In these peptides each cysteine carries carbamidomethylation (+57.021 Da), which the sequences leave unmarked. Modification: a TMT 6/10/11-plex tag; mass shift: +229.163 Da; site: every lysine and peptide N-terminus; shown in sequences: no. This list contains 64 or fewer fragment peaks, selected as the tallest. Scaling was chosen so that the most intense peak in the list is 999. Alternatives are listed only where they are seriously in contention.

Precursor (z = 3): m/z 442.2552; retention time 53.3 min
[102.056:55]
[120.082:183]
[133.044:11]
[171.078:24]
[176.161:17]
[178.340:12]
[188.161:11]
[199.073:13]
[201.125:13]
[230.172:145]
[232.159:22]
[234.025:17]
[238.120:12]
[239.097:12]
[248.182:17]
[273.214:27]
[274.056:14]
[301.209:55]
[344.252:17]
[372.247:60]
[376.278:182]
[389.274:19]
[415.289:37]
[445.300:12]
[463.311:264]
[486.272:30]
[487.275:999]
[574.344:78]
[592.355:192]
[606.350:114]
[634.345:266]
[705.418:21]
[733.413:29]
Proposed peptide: AADFVESK, probability 0.99
Formula: C54[13C]8H99N11[15N]2O18; Calculated mass: 1323.7440 Da; Error: -0.2 ppm; Matched intensity: 91%; Protein's organism: Homo sapiens; Observed mass: 1323.744 Da
Peaks accounted for: y1 at 376.278, y2 at 463.311, y2^2 at 232.159, y3 at 592.355, b1 at 301.209, b2 at 372.247, b3 at 487.275, b4 at 634.345, b5 at 733.413, y2-H2O at 445.300, y3-H2O at 574.344, a1 at 273.214, a2 at 344.252, a4 at 606.350, a5 at 705.418, imm(E) at 102.056, imm(F) at 120.082, tag ion at 230.172

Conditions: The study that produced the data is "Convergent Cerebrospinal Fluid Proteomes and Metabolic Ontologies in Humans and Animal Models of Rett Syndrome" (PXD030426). Organisms in this study: Homo sapiens and Rattus norvegicus. The protein sample was treated with trypsin for digestion. Instrument = Orbitrap Fusion Lumos; fragmentation = HCD.